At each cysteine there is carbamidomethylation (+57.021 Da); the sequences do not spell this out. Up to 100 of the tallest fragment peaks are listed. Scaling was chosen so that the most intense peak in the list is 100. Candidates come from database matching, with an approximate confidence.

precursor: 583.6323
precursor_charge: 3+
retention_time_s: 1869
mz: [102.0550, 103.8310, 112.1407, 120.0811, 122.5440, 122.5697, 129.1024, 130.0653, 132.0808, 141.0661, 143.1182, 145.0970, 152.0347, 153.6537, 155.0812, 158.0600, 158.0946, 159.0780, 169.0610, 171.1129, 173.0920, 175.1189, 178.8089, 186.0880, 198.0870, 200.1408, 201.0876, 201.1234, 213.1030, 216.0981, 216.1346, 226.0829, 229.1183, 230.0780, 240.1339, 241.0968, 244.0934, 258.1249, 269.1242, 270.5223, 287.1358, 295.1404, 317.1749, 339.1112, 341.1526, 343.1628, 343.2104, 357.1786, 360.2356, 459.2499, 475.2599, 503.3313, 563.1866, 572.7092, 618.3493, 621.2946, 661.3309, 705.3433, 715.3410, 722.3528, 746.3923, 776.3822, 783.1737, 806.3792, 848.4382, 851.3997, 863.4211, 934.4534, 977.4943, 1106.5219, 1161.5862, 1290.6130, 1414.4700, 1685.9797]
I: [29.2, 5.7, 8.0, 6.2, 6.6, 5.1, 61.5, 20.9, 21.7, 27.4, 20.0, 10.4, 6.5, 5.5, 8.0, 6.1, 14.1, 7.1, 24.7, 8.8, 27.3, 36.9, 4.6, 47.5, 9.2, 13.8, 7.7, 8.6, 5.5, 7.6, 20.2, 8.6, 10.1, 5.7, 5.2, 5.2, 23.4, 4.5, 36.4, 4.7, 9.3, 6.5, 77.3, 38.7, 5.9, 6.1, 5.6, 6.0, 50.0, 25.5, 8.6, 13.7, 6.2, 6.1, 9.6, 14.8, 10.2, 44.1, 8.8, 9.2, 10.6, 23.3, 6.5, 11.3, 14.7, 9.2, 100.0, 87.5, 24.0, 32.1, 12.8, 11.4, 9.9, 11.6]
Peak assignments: {"102.06": "Imm-E", "129.10": "y1-H2O", "200.14": "y3-NH3++", "258.12": "b2", "503.33": "y4", "618.35": "y5", "661.33": "y11++", "715.34": "b13-NH3++", "746.39": "y13++", "848.44": "y7", "977.49": "y8", "1106.52": "y9"}
Top candidate: WAGISKEETEDSIRK
Match confidence: high, 90%
Monoisotopic mass: 1747.8741 Da
Precursor error: +0.6 ppm
Explained intensity: 18%
Bonds covered: 7 of 14
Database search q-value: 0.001
Neutral mass: 1747.875 Da
Probably co-isolated: ANTAVENLASATEDGKR [z=3] - y1 175.12, b2 186.09, b3 287.14, y3 360.24, y4 475.26, y8 863.42, y9 934.45, y11 1161.59

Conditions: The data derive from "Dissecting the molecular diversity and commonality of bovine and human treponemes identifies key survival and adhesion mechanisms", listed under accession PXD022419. The proteins were cleaved with trypsin. These spectra were measured on Q Exactive.